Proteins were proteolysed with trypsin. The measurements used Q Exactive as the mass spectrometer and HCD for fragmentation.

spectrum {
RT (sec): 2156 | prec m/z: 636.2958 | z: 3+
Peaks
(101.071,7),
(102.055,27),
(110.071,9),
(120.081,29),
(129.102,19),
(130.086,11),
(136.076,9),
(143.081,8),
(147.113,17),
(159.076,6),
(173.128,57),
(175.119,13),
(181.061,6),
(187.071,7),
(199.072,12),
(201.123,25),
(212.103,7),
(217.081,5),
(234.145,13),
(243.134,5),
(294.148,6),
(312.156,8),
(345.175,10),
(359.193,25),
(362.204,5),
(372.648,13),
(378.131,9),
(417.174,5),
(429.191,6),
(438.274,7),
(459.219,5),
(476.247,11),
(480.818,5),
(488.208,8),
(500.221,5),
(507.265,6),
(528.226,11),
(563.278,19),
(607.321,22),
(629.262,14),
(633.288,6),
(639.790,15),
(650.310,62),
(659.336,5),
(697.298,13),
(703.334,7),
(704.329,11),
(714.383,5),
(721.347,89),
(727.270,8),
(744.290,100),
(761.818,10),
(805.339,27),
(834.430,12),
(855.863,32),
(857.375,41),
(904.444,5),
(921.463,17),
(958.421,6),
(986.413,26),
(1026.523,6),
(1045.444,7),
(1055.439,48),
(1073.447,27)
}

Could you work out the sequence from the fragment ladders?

Precursor: m/z 636.2958; charge: 3+; neutral mass: 1905.866 Da.

With water plus a proton (19.018) as the starting point, the y ladder from the C-terminus reads:
y1 147.113: +128.095 = K
y2 234.145: +87.032 = S
y3 362.204: +128.059 = Q
y4 476.247: +114.043 = N
y5 563.278: +87.031 = S
y6 650.310: +87.032 = S
y7 721.347: +71.037 = A
y8 834.430: +113.083 = L/I
y9 921.463: +87.033 = S
Last y ion to MH+: 985.41 = unidentified residues

Start at 1.007 (a proton) and follow the b series from the N-terminus:
b? 500.221: +499.214 = unidentified residues
b? 629.262: +129.041 = E
b? 744.290: +115.028 = D
b? 857.375: +113.085 = L/I
b? 986.413: +129.038 = E
b? 1073.447: +87.034 = S

The steps fix <499.214>EDLESLASSNQSK, where a mass stands for residues that they leave open. Read L as L or I.

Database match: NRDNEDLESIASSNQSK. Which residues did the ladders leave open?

- NRDN: calculated 499.214, observed 499.214
The peptide's calculated mass is 1905.866 Da.

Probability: 0.99
Ion assignments:
744.29	b6
721.35	y7
650.31	y6
173.13	internal SI-CO
1055.44	b9-H2O
857.38	b7
102.06	Imm-E
1073.45	b9
986.41	b8
359.19	internal SIAS
201.12	internal SI
129.10	y1-H2O
563.28	y5
921.46	y9
147.11	y1
629.26	b5
372.65	b6++
234.15	y2
834.43	y8
199.07	internal ES-H2O
476.25	y4
704.33	y13++
528.23	b9-H2O++
130.09	y1-NH3
345.18	y3-NH3
727.27	b6-NH3
703.33	y7-H2O
101.07	Imm-Q
958.42	a8
429.19	b7++
159.08	internal AS
633.29	y6-NH3
459.22	y4-NH3
500.22	b4
417.17	internal SSNQ
362.20	y3
904.44	y9-NH3
217.08	internal ES
243.13	internal LE